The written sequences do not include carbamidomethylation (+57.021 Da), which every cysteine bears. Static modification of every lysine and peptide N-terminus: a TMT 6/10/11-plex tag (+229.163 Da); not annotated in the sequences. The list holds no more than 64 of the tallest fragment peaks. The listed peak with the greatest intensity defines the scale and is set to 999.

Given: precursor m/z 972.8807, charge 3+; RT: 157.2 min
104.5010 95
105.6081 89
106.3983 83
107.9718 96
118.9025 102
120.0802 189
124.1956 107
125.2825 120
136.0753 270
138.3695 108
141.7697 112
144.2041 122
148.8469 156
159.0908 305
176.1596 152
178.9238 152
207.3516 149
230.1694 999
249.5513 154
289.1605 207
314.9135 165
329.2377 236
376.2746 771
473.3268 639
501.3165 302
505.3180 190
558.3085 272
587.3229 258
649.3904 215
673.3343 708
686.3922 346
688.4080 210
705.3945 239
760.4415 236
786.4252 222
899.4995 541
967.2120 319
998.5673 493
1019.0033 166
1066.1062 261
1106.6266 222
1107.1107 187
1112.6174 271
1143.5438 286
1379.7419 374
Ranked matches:
  VNDDIIVNWVNETLKEAEK, 99%
PTMs: only the fixed ones
Theoretical neutral mass: 2915.6213 Da
Matched intensity: 56%
Bonds covered: 11 of 18
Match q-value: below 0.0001
Protein match: Lymphocyte cytosolic protein 1 (LCP1, A0ABI7ZKA3)
Protein positions: 640-658
Protein's organism: Felis catus
Neutral mass: 2915.620 Da
Order not fixed by the main ion series: N2-D3, W9-V10, N11-K15, E16-A17
Interpreted peaks:
104.5010 95 n/a
105.6081 89 n/a
106.3983 83 n/a
107.9718 96 n/a
118.9025 102 n/a
120.0802 189 n/a
124.1956 107 n/a
125.2825 120 n/a
136.0753 270 n/a
138.3695 108 n/a
141.7697 112 n/a
144.2041 122 n/a
148.8469 156 n/a
159.0908 305 imm. W
176.1596 152 n/a
178.9238 152 n/a
207.3516 149 n/a
230.1694 999 whole tag
249.5513 154 n/a
289.1605 207 n/a
314.9135 165 n/a
329.2377 236 b1
376.2746 771 y1
473.3268 639 n/a
501.3165 302 n/a
505.3180 190 y2
558.3085 272 b3
587.3229 258 n/a
649.3904 215 n/a
673.3343 708 b4
686.3922 346 n/a
688.4080 210 n/a
705.3945 239 y4
760.4415 236 y9²⁺
786.4252 222 b5
899.4995 541 b6
967.2120 319 precursor-NH3³⁺
998.5673 493 b7
1019.0033 166 n/a
1066.1062 261 y14²⁺
1106.6266 222 b15²⁺
1107.1107 187 n/a
1112.6174 271 b8
1143.5438 286 n/a
1379.7419 374 b10-H2O

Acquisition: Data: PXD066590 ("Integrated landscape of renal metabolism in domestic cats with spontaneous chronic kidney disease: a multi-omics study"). The sample comes from Felis catus. The sample: material: kidney cortex. Enzyme used for proteolysis: trypsin. MS/MS acquired on Orbitrap Fusion Lumos.